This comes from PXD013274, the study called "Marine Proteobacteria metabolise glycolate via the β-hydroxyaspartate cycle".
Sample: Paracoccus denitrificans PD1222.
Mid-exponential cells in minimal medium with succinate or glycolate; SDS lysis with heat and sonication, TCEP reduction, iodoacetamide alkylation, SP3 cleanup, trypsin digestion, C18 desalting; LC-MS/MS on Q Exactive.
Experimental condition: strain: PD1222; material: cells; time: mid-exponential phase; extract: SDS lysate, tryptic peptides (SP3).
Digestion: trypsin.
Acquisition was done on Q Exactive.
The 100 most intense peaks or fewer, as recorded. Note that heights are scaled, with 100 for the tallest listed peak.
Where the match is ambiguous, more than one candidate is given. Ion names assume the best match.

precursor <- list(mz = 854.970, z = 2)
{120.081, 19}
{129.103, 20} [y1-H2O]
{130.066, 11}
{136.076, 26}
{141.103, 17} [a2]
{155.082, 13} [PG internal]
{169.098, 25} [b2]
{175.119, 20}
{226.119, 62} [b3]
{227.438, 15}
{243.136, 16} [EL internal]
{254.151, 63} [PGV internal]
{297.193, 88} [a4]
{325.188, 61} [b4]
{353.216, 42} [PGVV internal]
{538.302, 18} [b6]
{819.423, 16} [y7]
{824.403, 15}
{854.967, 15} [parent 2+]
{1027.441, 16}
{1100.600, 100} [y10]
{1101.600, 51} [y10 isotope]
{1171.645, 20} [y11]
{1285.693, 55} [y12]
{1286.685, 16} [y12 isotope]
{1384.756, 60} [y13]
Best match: APGVVNAPALLAELMDK
Reliability: 90%
Alternative assignments: n/a
Modifications: none | Elemental formula: C76H129N19O23S | Cleavages seen: 7 of 16 | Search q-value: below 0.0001 | Organism: Paracoccus denitrificans